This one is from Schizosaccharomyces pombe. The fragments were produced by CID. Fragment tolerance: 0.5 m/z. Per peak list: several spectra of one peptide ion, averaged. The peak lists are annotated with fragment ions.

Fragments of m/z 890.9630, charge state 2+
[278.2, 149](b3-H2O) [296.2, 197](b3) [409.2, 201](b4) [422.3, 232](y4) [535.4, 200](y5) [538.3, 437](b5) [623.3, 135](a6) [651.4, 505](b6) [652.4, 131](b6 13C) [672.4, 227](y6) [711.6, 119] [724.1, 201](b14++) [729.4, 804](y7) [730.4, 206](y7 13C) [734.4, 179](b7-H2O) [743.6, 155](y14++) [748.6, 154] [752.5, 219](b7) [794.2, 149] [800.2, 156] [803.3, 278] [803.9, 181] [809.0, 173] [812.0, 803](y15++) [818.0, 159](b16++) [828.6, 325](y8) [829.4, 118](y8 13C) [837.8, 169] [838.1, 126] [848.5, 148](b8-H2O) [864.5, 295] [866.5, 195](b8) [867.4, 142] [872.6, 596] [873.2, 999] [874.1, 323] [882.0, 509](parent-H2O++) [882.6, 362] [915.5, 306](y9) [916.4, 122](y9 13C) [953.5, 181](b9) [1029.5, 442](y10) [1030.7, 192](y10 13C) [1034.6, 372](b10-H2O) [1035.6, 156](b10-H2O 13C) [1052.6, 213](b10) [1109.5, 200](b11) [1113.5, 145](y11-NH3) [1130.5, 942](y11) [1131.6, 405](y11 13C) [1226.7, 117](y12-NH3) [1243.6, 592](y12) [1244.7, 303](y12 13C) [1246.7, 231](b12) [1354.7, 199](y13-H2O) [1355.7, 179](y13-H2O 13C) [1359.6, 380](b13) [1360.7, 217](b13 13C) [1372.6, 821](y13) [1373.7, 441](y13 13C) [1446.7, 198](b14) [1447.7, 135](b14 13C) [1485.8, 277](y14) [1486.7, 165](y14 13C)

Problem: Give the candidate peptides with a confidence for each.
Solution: SAHIEITNSVGHLSSTK
Conf.: secure

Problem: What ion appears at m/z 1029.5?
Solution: Peak m/z 1029.5 -> y10: the last 10 residues (NSVGHLSSTK), charge 1+.